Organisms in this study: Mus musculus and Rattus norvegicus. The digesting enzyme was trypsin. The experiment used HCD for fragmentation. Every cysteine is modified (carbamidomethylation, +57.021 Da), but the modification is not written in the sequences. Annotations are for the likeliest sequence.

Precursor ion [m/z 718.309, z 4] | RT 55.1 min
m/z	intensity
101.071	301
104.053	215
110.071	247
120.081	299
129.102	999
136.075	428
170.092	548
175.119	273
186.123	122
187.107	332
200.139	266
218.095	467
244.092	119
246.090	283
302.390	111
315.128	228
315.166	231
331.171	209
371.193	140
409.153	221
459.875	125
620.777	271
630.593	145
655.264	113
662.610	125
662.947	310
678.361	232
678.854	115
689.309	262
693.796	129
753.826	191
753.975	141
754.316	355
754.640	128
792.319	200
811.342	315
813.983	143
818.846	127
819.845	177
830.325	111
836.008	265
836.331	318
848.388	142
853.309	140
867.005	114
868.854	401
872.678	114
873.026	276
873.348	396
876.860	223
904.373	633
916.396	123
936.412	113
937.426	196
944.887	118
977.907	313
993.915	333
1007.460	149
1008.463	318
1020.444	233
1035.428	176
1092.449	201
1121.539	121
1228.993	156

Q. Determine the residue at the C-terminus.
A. Arginine, written R.

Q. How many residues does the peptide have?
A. 25 residues long.

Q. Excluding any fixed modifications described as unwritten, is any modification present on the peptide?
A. No, nothing to report.

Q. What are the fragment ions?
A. immonium H (110.071), immonium F (120.081), y_1 (175.119), b_2 (200.139), b_3 (315.166), y_5++ (331.171), y_11+++ (459.875), y_10++ (620.777), y_11++ (689.309), y_12++ (753.826), y_13++ (811.342), y_14++ (868.854), y_15++ (904.373), b_9 (916.396), y_16++ (977.907), y_17++ (1035.428), y_18++ (1092.449), y_21++ (1228.993)

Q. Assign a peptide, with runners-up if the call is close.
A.
* AKDVGSENDFADDEHSTFEDNESRR (very high)

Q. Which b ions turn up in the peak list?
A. b2, b3 and b9.